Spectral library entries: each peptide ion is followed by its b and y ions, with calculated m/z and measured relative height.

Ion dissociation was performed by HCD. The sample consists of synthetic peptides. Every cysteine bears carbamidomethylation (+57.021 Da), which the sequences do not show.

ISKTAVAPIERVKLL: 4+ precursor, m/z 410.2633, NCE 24
132.102: 4 "y1"
201.123: 2 "b2"
245.186: 7 "y2"
251.155: 1 "b5²⁺"
300.689: 3 "b6²⁺"
323.215: 20 "y8³⁺"
336.208: 2 "b7²⁺"
346.894: 5 "y9³⁺"
373.281: 1 "y3"
435.792: 5 "y7²⁺"
465.289: 3 "b13³⁺"
479.977: 9 "y13³⁺"
484.319: 100 "y8²⁺"
501.303: 7 "b5"
502.984: 26 "b14³⁺"
508.987: 88 "y14³⁺"
519.837: 43 "y9²⁺"
569.371: 9 "y10²⁺"
600.372: 8 "b6"
604.890: 10 "y11²⁺"
655.414: 25 "y12²⁺"
671.409: 2 "b7"
697.430: 2 "b13²⁺"
757.493: 4 "y6"
870.577: 3 "y7"
967.630: 6 "y8"
1038.667: 2 "y9"

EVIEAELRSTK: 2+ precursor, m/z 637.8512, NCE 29
147.113: 8 "y1"
229.118: 61 "b2"
248.160: 3 "y2"
335.193: 5 "y3"
342.202: 12 "b3"
402.732: 5 "y7²⁺"
467.254: 15 "y8²⁺"
471.245: 7 "b4"
491.294: 10 "y4"
514.275: 1 "b9²⁺"
523.796: 81 "y9²⁺"
542.282: 3 "b5"
573.330: 14 "y10²⁺"
604.378: 22 "y5"
671.325: 3 "b6"
733.420: 33 "y6"
804.457: 75 "y7"
933.500: 100 "y8"
940.510: 3 "b8"
1027.542: 4 "b9"
1046.584: 69 "y9"
1128.589: 7 "b10"

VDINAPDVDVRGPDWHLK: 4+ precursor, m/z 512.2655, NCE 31
147.113: 31 "y1"
215.103: 45 "b2"
260.197: 36 "y2"
292.171: 12 "y4²⁺"
328.187: 13 "b3"
369.873: 10 "y9³⁺"
397.256: 12 "y3"
426.722: 4 "y7²⁺"
442.230: 15 "b4"
511.932: 72 "y13³⁺"
535.611: 4 "y14³⁺"
554.307: 92 "y9²⁺"
583.335: 45 "y4"
611.820: 44 "y10²⁺"
661.354: 56 "y11²⁺"
718.868: 81 "y12²⁺"
725.346: 4 "b7"
767.394: 100 "y13²⁺"
802.913: 26 "y14²⁺"
852.436: 14 "y7"
859.934: 15 "y15²⁺"
1107.606: 5 "y9"

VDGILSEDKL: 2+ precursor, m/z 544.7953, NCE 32
132.102: 8 "y1"
215.103: 54 "b2"
260.197: 37 "y2"
272.124: 89 "b3"
375.224: 29 "y3"
385.208: 14 "b4"
498.292: 2 "b5"
504.266: 16 "y4"
591.298: 75 "y5"
704.383: 100 "y6"
817.467: 8 "y7"
874.488: 62 "y8"
989.515: 57 "y9"

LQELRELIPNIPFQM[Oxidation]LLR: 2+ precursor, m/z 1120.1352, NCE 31
175.119: 81 "y1"
242.150: 15 "b2"
288.203: 5 "y2"
371.193: 15 "b3"
401.287: 3 "y3"
640.378: 24 "b5"
769.420: 14 "b6"
878.501: 4 "y14²⁺"
882.504: 15 "b7"
920.502: 24 "y7"
935.043: 49 "y15²⁺"
995.588: 100 "b8"
1206.684: 7 "b10"
1244.682: 55 "y10"
1319.768: 37 "b11"